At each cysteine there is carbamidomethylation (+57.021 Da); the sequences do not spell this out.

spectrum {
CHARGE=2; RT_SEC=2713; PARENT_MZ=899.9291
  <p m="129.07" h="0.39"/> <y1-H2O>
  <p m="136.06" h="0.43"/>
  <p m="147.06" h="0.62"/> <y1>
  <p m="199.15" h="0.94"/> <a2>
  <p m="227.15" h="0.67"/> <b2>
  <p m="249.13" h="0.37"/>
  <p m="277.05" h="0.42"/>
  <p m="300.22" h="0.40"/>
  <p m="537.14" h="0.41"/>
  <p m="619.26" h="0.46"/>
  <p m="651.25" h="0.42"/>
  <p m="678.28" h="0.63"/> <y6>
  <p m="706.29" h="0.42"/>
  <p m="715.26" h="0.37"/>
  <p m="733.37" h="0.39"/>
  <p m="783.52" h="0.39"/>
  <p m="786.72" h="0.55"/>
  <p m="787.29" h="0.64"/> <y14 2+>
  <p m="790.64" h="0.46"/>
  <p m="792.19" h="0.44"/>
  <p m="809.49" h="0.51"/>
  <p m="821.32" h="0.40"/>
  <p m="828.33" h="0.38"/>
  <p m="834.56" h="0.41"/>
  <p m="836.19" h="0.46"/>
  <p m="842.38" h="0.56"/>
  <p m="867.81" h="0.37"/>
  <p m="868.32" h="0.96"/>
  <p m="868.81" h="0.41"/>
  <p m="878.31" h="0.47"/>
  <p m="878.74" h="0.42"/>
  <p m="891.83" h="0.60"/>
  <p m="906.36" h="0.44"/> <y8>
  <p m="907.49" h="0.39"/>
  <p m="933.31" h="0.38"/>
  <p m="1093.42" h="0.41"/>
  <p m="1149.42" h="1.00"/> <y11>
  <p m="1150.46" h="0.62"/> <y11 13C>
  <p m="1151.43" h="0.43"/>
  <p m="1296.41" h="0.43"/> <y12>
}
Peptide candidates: {"ILFEM(ox)GGEDITEETAK": "90%"}
Formula: C77H123N17O30S
Theoretical neutral mass: 1797.8342 Da
Matched intensity: 32%
Bond coverage: 6 of 15
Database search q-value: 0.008
Order taken from the database: F3-E4, G6-E8, D9-I10, T11-A15

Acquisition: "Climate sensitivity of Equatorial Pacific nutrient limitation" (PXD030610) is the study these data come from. Conditions of this sample: organism: marine plankton community; material: filtered near-surface seawater particles. Proteolytic enzyme: trypsin. The instrument in this experiment was Orbitrap Fusion. Fragments were measured at unit resolution, so match them within 0.5 m/z.